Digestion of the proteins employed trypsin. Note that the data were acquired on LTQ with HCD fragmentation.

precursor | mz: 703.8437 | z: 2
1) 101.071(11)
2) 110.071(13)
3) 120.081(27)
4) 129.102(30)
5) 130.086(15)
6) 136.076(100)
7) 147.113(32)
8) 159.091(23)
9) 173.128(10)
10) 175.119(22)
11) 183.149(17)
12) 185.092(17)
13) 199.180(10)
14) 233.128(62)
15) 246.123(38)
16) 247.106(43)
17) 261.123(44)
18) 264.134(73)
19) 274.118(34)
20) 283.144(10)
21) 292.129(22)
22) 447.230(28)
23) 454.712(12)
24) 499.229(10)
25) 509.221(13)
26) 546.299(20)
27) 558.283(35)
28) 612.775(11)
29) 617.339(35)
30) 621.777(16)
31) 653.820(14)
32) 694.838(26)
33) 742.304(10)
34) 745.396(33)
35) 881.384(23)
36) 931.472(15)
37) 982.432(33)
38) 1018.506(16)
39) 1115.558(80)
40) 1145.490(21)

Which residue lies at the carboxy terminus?
R = arginine.

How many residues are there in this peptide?
The peptide is 12 residues long.

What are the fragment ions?
a1 (101.071); immonium Y (136.076); immonium W (159.091); y1 (175.119); internal-PS (185.092); a2 (264.134); b2-H2O (274.118); b2 (292.129); y4 (447.230); internal-PSWQ (499.229); y5 (546.299); y10^2 (558.283); y6 (617.339); p-H2O^2 (694.838); y7 (745.396); y8 (931.472); y9 (1018.506); y10 (1115.558)

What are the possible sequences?
QYPSWQAVSANR [very high]
Probably co-isolated: YPYTGSLDC[Carbamidomethyl]AMK, charge 2, m/z 703.31; its peaks: y1 (147.113); b2 (261.123); y4 (509.221); y8 (881.384); y9 (982.432); y10 (1145.490)